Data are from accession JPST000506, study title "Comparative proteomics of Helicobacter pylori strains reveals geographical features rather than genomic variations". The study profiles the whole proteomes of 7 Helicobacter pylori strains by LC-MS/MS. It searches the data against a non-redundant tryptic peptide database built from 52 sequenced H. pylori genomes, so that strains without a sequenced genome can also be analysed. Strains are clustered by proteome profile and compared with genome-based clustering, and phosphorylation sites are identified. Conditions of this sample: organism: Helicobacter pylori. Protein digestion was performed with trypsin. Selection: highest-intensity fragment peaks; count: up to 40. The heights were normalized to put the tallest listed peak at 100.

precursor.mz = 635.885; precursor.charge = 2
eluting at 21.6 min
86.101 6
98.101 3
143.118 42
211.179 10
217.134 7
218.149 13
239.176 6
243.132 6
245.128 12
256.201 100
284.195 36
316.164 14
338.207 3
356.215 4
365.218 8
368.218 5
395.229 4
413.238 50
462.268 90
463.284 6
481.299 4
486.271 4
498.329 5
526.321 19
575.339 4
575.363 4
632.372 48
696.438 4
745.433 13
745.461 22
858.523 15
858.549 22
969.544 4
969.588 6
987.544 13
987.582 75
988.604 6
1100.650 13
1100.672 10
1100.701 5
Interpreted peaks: y2 +AK at 218.149 | y3 +F at 365.218 | y4 +P at 462.268 | y5 +L at 575.363 | y6 +G at 632.372 | y7 +L at 745.461 | y8 +L at 858.549 | y9 +E at 987.582 | y10 +L at 1100.672 | b2 +[Carbamidomethyl]-LL at 284.195 | b3 +E at 413.238 | b4 +L at 526.321 | b6 +LG at 696.438 | y9-H2O at 969.588 | b3-H2O at 395.229 | a1 at 143.118 | a2 at 256.201 | a4 at 498.329 | internal-PF-CO at 217.134 | internal-LE at 243.132 | internal-PF at 245.128 | internal-PFA at 316.164 | internal-LEL-H2O at 338.207 | internal-LEL at 356.215
Ranked matches:
1. [Carbamidomethyl]-LLELLGLPFAK (0.85)
PTMs: carbamidomethylation on the N-terminus
Formula: C62H103N13O15
Explained intensity: 84%
Species: Helicobacter pylori
Precursor neutral mass: 1269.755 Da
Residues the ladder does not order: A10-K11